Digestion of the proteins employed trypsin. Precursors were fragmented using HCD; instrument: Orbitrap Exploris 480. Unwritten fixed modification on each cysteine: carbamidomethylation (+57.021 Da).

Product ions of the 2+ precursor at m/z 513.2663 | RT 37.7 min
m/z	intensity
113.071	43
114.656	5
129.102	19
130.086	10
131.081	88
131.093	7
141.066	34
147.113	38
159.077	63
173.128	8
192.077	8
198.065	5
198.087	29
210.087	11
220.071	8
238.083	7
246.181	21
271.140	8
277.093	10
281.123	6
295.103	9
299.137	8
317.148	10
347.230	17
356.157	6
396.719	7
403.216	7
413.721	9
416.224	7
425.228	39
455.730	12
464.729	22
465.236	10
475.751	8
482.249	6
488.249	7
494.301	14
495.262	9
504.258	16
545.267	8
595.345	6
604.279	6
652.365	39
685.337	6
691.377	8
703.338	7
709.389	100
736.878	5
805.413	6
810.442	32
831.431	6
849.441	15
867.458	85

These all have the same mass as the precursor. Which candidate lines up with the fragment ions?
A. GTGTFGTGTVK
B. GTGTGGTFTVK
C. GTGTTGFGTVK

Chosen: B (GTGTGGTFTVK).

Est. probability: 0.99
Marked peaks: y1-H2O = 129.102 | y1-NH3 = 130.086 | a2 = 131.081 | b2-H2O = 141.066 | y1 = 147.113 | b2 = 159.077 | b3-H2O = 198.087 | y2 = 246.181 | b4-H2O = 299.137 | b4 = 317.148 | y3 = 347.230 | b5-H2O = 356.157 | y8-H2O++ = 396.719 | y9-H2O++ = 425.228 | y10-H2O++ = 475.751 | y4 = 494.301 | p-H2O++ = 504.258 | y5 = 595.345 | y6 = 652.365 | y7-H2O = 691.377 | y7 = 709.389 | y8 = 810.442 | y9-H2O = 849.441 | y9 = 867.458